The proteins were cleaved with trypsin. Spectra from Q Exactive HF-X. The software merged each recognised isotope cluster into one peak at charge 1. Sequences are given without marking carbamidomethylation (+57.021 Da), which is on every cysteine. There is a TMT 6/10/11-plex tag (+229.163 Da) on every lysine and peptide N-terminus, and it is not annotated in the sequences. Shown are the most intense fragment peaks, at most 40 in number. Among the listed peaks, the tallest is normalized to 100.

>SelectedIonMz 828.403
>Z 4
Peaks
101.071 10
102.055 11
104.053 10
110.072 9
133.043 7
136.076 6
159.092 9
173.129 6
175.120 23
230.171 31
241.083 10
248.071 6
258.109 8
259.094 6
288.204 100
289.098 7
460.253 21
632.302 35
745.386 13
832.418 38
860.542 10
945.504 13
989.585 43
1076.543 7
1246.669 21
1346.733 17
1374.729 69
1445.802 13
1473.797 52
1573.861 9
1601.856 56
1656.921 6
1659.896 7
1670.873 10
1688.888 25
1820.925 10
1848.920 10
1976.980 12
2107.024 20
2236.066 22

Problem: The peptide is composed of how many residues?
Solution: 24 amino acid residues.

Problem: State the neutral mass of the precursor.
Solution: That works out to 3309.583 Da: (m/z − 1.00728) × 4.

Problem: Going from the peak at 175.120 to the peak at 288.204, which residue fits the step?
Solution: They sit 113.084 apart, and that matches leucine or isoleucine (L/I) (residue mass 113.084).

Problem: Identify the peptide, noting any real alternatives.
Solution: SWKEPCQVQSCQEEMISLGDGDIR (very high, 99%)

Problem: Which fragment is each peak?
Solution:
101.07,imm Q
102.06,imm E
104.05,imm M
133.04,imm C(cam)
159.09,imm W
175.12,y(1)
230.17,cleaved tag
241.08,int(EE-H2O)
248.07,int(SC)
258.11,int(QE)
259.09,int(EE)
288.20,y(2)
289.10,int(CQ)
460.25,y(4)
632.30,y(6)
745.39,y(7)
832.42,y(8)
860.54,b(3)
945.50,y(9)
989.59,b(4)
1076.54,y(10)
1246.67,b(6)
1346.73,a(7)
1374.73,b(7)
1445.80,a(8)
1473.80,b(8)
1573.86,a(9)
1601.86,b(9)
1670.87,b(10)-H2O
1688.89,b(10)
1820.93,a(11)
1848.92,b(11)
1976.98,b(12)

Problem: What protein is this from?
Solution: Condensin complex subunit 2 (NCAPH, Q15003), residues 392 to 415.

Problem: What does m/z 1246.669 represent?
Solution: The peak at m/z 1246.669 comes from b(6), that is, the first 6 residues (SWKEPC), charge 1+.